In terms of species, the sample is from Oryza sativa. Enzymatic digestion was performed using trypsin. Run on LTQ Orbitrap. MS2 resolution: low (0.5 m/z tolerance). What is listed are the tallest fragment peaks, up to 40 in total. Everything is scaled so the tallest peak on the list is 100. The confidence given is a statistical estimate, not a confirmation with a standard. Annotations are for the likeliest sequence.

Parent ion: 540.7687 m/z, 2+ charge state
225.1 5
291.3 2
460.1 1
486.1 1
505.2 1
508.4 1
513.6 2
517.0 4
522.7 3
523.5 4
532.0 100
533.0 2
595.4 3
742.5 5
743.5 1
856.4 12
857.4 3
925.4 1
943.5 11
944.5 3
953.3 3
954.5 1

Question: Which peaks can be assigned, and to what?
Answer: 225.1 (b2); 486.1 (b4); 532.0 (prec-H2O++); 595.4 (y5); 742.5 (y6); 743.5 (y6 M+1); 856.4 (y7); 857.4 (y7 M+1); 943.5 (y8); 944.5 (y8 M+1)

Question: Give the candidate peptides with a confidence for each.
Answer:
1. HSNFSSFVR: high

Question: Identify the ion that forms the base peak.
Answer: Ion: prec-H2O++. m/z: 532.0. Corresponds to the whole peptide after loss of water.

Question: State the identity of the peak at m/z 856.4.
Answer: Identity of m/z 856.4: y7 - the last 7 residues (NFSSFVR), charge 1+.

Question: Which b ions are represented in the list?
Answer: b2 and b4.

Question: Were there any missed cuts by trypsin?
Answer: None present.